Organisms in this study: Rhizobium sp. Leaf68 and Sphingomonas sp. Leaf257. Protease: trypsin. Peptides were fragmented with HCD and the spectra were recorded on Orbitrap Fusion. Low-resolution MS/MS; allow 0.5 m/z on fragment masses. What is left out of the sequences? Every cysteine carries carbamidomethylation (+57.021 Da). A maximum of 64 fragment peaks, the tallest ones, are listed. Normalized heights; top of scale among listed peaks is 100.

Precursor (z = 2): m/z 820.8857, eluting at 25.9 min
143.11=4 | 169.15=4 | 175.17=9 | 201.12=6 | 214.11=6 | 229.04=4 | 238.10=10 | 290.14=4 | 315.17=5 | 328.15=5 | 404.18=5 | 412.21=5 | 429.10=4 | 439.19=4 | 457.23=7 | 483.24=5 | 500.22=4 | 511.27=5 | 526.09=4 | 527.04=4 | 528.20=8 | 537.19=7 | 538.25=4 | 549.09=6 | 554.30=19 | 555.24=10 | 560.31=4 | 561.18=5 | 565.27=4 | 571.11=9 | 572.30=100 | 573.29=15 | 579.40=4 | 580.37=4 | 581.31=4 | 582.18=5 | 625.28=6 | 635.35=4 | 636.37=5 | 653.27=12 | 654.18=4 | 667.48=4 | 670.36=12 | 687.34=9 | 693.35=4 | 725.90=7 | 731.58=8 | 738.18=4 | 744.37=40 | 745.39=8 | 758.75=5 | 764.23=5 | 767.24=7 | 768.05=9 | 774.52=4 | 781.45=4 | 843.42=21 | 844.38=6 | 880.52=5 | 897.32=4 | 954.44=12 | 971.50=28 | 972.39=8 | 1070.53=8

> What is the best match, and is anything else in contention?
AAAENNVQVGDPANDR
Confidence: high, 99%

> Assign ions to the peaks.
143.11 b2, 175.17 y1, 214.11 b3, 290.14 y2, 315.17 a4, 404.18 y3, 439.19 b5-H2O, 554.30 y5-H2O or b6-NH3, 571.11 b6, 572.30 y5, 573.29 y5 isotope, 653.27 b7-NH3, 654.18 b7-NH3 isotope, 670.36 b7, 687.34 y6, 744.37 y7, 745.39 y7 isotope, 781.45 b8-NH3, 843.42 y8, 844.38 y8 isotope, 880.52 b9-NH3, 954.44 b10, 971.50 y9, 972.39 y9 isotope, 1070.53 y10